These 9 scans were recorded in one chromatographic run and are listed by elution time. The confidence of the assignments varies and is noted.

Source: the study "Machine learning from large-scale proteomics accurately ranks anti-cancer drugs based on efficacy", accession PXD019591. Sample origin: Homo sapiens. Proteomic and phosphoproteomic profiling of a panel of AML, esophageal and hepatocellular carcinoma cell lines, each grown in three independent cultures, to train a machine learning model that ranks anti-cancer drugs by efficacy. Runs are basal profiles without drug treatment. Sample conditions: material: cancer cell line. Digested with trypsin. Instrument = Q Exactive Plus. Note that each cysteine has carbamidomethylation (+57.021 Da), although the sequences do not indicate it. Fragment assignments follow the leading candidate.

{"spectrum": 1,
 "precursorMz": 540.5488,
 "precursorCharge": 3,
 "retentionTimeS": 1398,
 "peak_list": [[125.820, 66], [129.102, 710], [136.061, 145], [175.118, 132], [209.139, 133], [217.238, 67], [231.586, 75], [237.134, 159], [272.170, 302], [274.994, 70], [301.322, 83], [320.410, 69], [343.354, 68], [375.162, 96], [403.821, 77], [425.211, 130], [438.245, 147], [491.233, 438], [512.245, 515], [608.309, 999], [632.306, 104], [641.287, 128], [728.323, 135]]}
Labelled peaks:
ion	m/z
y1 +R	175.118
y4 +SSY	512.245
y5 +E	641.287
y6 +S	728.323
b2 +HV	237.134
b4 +TS	425.211
a2	209.139
Sequence: HVTSNAS(ph)DSESSYR
Posterior probability: 45%
Other contenders: HVTS(ph)NASDSESSYR, 25%; HVT(ph)SNASDSESSYR, 15%
From protein: Disks large homolog 1 (DLG1, Q12959)

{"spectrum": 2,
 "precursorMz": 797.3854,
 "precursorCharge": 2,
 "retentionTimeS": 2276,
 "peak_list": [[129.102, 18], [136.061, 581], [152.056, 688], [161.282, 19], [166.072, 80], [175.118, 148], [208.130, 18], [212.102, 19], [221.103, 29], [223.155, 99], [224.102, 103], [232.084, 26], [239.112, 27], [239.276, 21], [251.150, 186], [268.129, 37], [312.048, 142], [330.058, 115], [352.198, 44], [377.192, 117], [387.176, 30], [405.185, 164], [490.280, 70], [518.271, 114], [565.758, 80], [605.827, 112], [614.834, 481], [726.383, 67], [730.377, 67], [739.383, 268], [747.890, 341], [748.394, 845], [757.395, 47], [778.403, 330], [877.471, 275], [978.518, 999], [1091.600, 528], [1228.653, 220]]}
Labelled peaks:
ion	m/z
y1 +R	175.118
y7	778.403
y8 +V	877.471
y9 +T	978.518
y10 +L	1091.600
y11 +H	1228.653
y11++	614.834
y11-H2O++	605.827
b3-H3PO4	268.129
b4-H3PO4	405.185
b5-H3PO4	518.271
p-H3PO4++	748.394
internal TH-H2O	221.103
internal HL-CO	223.155
internal TH	239.112
internal HL	251.150
internal THL	352.198
Sequence: S(ph)PTHLTVSSTNTLR
Posterior probability: 90%
Elemental formula: C63H109N20O26P
From protein: Probable JmjC domain-containing histone demethylation protein 2C (JMJD1C, Q15652)

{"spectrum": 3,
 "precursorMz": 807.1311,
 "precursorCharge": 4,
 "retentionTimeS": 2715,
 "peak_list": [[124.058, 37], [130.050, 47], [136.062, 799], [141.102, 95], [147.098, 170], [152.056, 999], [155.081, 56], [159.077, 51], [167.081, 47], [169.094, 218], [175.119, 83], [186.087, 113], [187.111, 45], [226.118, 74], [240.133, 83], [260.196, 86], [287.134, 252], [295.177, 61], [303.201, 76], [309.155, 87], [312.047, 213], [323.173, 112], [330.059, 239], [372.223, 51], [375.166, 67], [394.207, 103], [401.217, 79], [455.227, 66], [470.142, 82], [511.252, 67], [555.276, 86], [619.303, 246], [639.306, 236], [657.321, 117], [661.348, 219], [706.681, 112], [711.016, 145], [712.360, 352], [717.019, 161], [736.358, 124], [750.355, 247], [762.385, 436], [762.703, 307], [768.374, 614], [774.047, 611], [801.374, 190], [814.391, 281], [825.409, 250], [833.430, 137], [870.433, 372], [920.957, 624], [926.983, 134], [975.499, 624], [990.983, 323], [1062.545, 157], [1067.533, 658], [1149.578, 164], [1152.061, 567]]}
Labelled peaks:
ion	m/z
y2 +LK	260.196
y7	661.348
y8 +T	762.385
y9 +A	833.430
y12 +GAT	1062.545
y13 +S	1149.578
y19++	920.957
b2 +TG	159.077
b3 +Q	287.134
b7	657.321
b9 +PA	825.409
y21-H3PO4++	990.983
y25-H3PO4++	1152.061
b5-H2O	511.252
b7-H2O	639.306
b8-H2O	736.358
internal GGA	186.087
internal GAP	226.118
internal APA	240.133
internal PAPG	323.173
internal PGPAA	394.207
internal PQTLD	555.276
Sequence: TGQLEGAPAPGPAAS(ph)PQTLDHSGATATGGASELK
Posterior probability: 90%
Elemental formula: C132H214N39O53P
From protein: Hepatocyte nuclear factor 3-alpha (FOXA1, P55317)

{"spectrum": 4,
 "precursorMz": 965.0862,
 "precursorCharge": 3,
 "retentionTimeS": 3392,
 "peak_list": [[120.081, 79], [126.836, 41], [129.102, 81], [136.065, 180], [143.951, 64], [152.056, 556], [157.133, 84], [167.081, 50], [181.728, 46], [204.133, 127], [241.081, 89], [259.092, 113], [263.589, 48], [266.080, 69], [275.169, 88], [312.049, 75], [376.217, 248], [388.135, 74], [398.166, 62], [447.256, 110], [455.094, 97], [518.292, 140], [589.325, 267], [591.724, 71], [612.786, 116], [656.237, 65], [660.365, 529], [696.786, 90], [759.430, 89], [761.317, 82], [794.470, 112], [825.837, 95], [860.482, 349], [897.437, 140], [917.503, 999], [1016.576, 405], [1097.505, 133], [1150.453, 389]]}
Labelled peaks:
ion	m/z
y2 +GK	204.133
y3 +A	275.169
y4 +T	376.217
y5 +A	447.256
y6 +A	518.292
y7 +A	589.325
y8 +A	660.365
y9 +V	759.430
y10 +T	860.482
y11 +G	917.503
y12 +V	1016.576
y1-H2O	129.102
b9-H3PO4	897.437
b11-H3PO4	1097.505
b14-H3PO4++	696.786
b15-H3PO4++	761.317
b16-H3PO4++	825.837
a2	157.133
internal EE-H2O	241.081
internal EE	259.092
internal EEE	388.135
Sequence: AIS(ph)VRGDSEEAS(ph)GAEEEVGTVAAAATAGK
Posterior probability: 55%
Other contenders: AISVRGDS(ph)EEAS(ph)GAEEEVGTVAAAATAGK, 45%
From protein: Sal-like protein 2 (SALL2, Q9Y467)

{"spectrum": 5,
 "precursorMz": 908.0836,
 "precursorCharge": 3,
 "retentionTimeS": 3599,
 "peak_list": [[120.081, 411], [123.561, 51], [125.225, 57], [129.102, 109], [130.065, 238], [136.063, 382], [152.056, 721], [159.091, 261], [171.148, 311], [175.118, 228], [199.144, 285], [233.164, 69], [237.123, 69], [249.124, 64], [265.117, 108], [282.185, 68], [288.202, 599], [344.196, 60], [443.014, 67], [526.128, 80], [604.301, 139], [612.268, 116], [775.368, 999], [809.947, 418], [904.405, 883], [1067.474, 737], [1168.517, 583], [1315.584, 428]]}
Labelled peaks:
ion	m/z
y1 +R	175.118
y2 +I	288.202
y5 +SND	604.301
y7 +GN	775.368
y8 +E	904.405
y9 +Y	1067.474
y10 +T	1168.517
y11 +F	1315.584
b2 +VV	199.144
b10++	612.268
a2	171.148
internal TY-CO	237.123
internal FT	249.124
internal TY	265.117
F immonium	120.081
W immonium	159.091
Sequence: VVTEKS(ph)PTDWALFTYEGNSNDIR
Posterior probability: 70%
Other contenders: VVT(ph)EKSPTDWALFTYEGNSNDIR, 10%; VVTEKSPT(ph)DWALFTYEGNSNDIR, 10%
From protein: Drebrin-like protein (DBNL, Q9UJU6)

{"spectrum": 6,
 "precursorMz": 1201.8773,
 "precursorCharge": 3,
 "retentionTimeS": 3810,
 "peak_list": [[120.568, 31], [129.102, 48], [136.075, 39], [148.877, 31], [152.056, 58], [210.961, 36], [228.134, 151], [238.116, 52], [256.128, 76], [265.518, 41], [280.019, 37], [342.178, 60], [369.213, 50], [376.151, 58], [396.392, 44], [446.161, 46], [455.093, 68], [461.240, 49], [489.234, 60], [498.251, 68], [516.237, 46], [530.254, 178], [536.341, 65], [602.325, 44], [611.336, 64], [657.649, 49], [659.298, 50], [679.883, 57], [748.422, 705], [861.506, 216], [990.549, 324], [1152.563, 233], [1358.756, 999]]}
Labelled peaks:
ion	m/z
y4	536.341
y6 +PD	748.422
y7 +L	861.506
y8 +E	990.549
y12	1358.756
y12++	679.883
b2 +LN	228.134
b3 +N	342.178
b5 +SS	516.237
y1-H2O	129.102
internal PSA-H2O	238.116
internal PSA	256.128
internal PSAI	369.213
internal PDY	376.151
internal LPDY	489.234
internal PSAIE	498.251
internal PSAIEL	611.336
Y immonium	136.075
Sequence: LNNSSPNSSGGVKEDCTAS(ph)MEPSAIELPDYLIK
Posterior probability: 20%
Other contenders: LNNSSPNS(ph)SGGVKEDCTASMEPSAIELPDYLIK, 20%; LNNSSPNSS(ph)GGVKEDCTASMEPSAIELPDYLIK, 15%; LNNSS(ph)PNSSGGVKEDCTASMEPSAIELPDYLIK, 15%

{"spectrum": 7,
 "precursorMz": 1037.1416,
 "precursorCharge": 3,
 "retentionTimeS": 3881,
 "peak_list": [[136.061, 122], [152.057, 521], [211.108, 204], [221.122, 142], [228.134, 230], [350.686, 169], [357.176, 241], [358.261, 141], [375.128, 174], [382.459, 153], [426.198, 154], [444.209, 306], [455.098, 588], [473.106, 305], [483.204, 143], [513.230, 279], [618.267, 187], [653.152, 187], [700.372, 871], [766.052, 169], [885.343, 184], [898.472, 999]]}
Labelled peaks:
ion	m/z
y8	700.372
y8++	350.686
y10 +PT	898.472
b3 +(ac)-SVQ	357.176
b4 +S	444.209
b6 +SS	618.267
b2-H2O	211.108
b4-H2O	426.198
b5-H2O	513.230
internal VQ	228.134
Sequence: (ac)-SVQSSSGSLEGPPSWSQLSTS(ph)PTPGSAAAAR
Posterior probability: 30%
Other contenders: (ac)-SVQSSSGSLEGPPSWSQLS(ph)TSPTPGSAAAAR, 15%

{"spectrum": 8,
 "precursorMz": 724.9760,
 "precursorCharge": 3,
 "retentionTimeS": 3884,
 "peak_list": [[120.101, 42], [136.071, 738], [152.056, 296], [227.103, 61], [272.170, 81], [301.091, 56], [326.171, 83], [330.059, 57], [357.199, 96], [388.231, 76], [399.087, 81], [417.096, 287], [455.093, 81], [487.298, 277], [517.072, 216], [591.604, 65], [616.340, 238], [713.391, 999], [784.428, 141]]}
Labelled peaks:
ion	m/z
y3 +VNR	388.231
y4 +V	487.298
y5 +E	616.340
y6 +P	713.391
y6++	357.199
y7 +A	784.428
internal PE	227.103
internal PEV	326.171
Sequence: AYS(ph)FCGTVEYMAPEVVNR
Posterior probability: 30%
Other contenders: AYSFCGTVEY(ph)MAPEVVNR, 20%; AY(ph)SFCGTVEYMAPEVVNR, 20%; AYSFCGT(ph)VEYMAPEVVNR, 15%

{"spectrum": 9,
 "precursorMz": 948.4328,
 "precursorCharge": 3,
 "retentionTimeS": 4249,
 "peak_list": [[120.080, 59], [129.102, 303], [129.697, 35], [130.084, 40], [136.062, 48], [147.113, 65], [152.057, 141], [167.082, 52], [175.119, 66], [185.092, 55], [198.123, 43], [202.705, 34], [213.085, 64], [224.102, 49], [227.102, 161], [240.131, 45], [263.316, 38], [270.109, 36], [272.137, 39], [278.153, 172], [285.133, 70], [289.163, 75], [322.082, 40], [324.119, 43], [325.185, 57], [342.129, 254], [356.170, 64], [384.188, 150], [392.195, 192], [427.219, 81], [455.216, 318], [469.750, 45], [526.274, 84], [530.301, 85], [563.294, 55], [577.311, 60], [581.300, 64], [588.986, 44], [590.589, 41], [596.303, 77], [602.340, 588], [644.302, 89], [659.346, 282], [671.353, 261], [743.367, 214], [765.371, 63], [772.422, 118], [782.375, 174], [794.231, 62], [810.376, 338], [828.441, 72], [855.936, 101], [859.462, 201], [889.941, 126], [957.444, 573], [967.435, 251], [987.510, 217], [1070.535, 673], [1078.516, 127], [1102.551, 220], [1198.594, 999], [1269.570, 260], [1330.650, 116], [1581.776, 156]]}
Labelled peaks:
ion	m/z
y1 +K	147.113
y2 +M	278.153
y3 +N	392.195
y5 +PL	602.340
y8 +PTS(ph)	967.435
b2 +(pyro)-QT	213.085
b3 +E	342.129
b4 +L	455.216
b7 +FAH	810.376
b8 +F	957.444
b9 +I	1070.535
b10 +Q	1198.594
b14	1581.776
y1-H2O	129.102
y1-NH3	130.084
y6-H3PO4	671.353
b3-H2O	324.119
b14-H2O++	782.375
b16-H3PO4++	889.941
a2	185.092
a4	427.219
internal HF	285.133
internal PLN	325.185
internal FAH	356.170
internal QPSA	384.188
internal HFIQ	526.274
F immonium	120.080
Sequence: (pyro)-QTELFAHFIQPSAQKS(ph)PTS(ph)PLNMK
Posterior probability: 95%
Elemental formula: C121H189N31O42P2S
From protein: SWI/SNF-related matrix-associated actin-dependent regulator of chromatin subfamily A member 1 (SMARCA1, P28370)